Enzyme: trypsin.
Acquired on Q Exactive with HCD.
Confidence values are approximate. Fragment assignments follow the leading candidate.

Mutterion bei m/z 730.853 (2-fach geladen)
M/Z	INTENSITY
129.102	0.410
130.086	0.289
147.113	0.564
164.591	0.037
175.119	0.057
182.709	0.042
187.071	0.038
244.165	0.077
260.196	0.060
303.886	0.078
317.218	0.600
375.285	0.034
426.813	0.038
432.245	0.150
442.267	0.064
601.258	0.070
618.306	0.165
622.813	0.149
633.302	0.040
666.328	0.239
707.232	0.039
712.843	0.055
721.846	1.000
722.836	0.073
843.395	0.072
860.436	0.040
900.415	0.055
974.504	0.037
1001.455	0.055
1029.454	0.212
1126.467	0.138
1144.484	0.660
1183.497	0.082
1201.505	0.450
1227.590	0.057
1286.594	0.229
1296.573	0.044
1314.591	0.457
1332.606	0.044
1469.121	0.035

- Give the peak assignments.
  y1-H2O (129.102) | y1-NH3 (130.086) | y1 (147.113) | internal GE (187.071) | y2 (260.196) | y3 (317.218) | y4 (432.245) | y6 (618.306) | y12^2 (622.813) | y13^2 (666.328) | precursor-H2O^2 (721.846) | b8 (843.395) | y8 (860.436) | b9 (900.415) | b10 (1029.454) | b11-H2O (1126.467) | b11 (1144.484) | b12-H2O (1183.497) | b12 (1201.505) | y12-NH3 (1227.590) | a13 (1286.594) | b13-H2O (1296.573) | b13 (1314.591)

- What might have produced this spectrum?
  ESGNGRELGEDGLK
Confidence in the match: 0.99

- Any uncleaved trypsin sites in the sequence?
  1 (after R6).

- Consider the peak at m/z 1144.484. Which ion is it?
  What appears at m/z 1144.484 is b11, namely the first 11 residues (ESGNGRELGED), charge 1+.

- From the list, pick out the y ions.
  y1, y2, y3, y4, y6, y8, y12 and y13.

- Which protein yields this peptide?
  Aldehyde dehydrogenase X, mitochondrial (ALDH1B1, P30837), residues 487 to 500.